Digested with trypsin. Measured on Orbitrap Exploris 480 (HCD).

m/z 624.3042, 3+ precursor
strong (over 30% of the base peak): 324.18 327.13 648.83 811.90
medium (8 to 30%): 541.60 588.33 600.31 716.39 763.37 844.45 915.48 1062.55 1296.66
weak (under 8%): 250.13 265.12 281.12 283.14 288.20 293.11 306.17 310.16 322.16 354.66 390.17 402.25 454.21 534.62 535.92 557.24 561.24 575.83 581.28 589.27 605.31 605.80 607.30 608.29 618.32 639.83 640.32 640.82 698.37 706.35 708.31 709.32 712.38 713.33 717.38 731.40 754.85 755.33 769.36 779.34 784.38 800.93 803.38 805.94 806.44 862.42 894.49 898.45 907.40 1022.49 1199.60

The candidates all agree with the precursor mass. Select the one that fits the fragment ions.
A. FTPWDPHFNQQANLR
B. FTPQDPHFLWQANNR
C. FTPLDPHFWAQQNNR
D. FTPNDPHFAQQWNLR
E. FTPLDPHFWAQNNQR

FTPNDPHFAQQWNLR (D).

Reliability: 99%
Annotated peaks:
- 288.20: y2
- 402.25: y3
- 588.33: y4
- 716.39: y5
- 844.45: y6
- 915.48: y7
- 1062.55: y8
- 1199.60: y9
- 600.31: y9++
- 1296.66: y10
- 648.83: y10++
- 706.35: y11++
- 763.37: y12++
- 811.90: y13++
- 541.60: y13+++
- 862.42: y14++
- 898.45: y7-NH3
- 640.32: y10-NH3++
- 754.85: y12-NH3++
- 803.38: y13-NH3++
- 557.24: b5-H2O
- 327.13: int(PND)
- 561.24: int(PNDPH)
- 581.28: int(PHFAQ)
- 708.31: int(PNDPHF)